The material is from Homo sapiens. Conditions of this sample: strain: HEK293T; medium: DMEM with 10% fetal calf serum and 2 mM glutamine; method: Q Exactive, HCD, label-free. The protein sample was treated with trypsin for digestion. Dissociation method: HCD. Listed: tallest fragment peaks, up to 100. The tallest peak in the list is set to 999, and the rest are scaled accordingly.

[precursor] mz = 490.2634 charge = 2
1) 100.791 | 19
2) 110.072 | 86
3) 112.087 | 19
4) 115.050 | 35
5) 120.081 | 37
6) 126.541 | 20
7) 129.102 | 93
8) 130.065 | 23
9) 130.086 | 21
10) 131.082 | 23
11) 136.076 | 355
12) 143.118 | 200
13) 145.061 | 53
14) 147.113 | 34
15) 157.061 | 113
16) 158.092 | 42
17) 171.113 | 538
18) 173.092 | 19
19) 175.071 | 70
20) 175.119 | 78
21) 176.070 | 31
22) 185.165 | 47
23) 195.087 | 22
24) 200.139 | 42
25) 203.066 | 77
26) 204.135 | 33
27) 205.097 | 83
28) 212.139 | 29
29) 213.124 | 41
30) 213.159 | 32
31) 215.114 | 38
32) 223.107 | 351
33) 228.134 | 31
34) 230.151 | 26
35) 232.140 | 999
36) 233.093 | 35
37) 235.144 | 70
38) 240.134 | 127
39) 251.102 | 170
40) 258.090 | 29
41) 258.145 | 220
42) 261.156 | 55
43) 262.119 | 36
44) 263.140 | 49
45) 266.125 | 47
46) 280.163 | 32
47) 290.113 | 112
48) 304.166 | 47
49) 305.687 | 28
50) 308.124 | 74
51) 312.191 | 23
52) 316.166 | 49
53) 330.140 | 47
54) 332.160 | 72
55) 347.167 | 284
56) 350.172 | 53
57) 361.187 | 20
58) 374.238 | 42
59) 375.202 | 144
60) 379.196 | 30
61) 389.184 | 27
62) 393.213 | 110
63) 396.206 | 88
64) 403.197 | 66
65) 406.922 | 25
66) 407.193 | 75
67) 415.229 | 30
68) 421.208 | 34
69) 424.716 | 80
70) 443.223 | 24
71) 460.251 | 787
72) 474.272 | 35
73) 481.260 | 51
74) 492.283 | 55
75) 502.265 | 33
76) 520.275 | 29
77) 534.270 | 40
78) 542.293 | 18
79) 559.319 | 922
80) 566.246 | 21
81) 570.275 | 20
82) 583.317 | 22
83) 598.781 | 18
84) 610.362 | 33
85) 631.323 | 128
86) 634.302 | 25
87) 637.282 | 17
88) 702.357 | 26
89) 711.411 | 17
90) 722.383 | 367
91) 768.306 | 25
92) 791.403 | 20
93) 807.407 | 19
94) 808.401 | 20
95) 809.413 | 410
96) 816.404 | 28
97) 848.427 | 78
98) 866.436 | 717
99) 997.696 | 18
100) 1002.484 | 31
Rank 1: LGSYVIN[Deamidated]GR
Probability correct: 0.99
Modified residues: deamidation on N7 | Elemental formula: C43H70N12O14 | Error: -1.2 ppm | Share of listed intensity explained: 79% | Cleavages seen: 8 of 8 | From protein: Prolyl hydroxylase EGLN2 (EGLN2, Q96KS0) | Taxon: Homo sapiens | Precursor neutral mass: 978.512 Da | Order taken from the database: none
Fragment assignments: 175.119 = y1+ | 232.140 = y2+ | 347.167 = y3+ | 460.251 = y4+ | 559.319 = y5+ | 280.163 = y5++ | 722.383 = y6+ | 809.413 = y7+ | 866.436 = y8+ | 171.113 = b2+ | 258.145 = b3+ | 421.208 = b4+ | 520.275 = b5+ | 158.092 = y1-NH3+ | 215.114 = y2-NH3+ | 330.140 = y3-NH3+ | 443.223 = y4-NH3+ | 542.293 = y5-NH3+ | 791.403 = y7-H2O+ | 396.206 = y7-H2O++ | 848.427 = y8-H2O+ | 424.716 = y8-H2O++ | 240.134 = b3-H2O+ | 403.197 = b4-H2O+ | 502.265 = b5-H2O+ | 143.118 = a2+ | 230.151 = a3+ | 393.213 = a4+ | 492.283 = a5+ | 481.260 = prec-H2O++ | 145.061 = int GS | 185.165 = int VI-CO | 213.159 = int VI | 223.107 = int SY-CO | 233.093 = int SY-H2O | 235.144 = int YV-CO | 251.102 = int SY | 263.140 = int YV | 290.113 = int GSY-H2O | 308.124 = int GSY | 332.160 = int SYV-H2O | 350.172 = int SYV | 407.193 = int GSYV | 112.087 = immonium R-NH3 | 136.076 = immonium Y
Likely co-fragmented peptide: SDAGHWNAPC[Carbamidomethyl]LGGK [z=3] - 147.113 = y1+ | 203.066 = b2+ | 204.135 = y2+ | 261.156 = y3+ | 374.238 = y4+ | 534.270 = y5+ | 631.323 = y6+ | 702.357 = y7+ | 768.306 = b7+ | 816.404 = y8+ | 1002.484 = y9+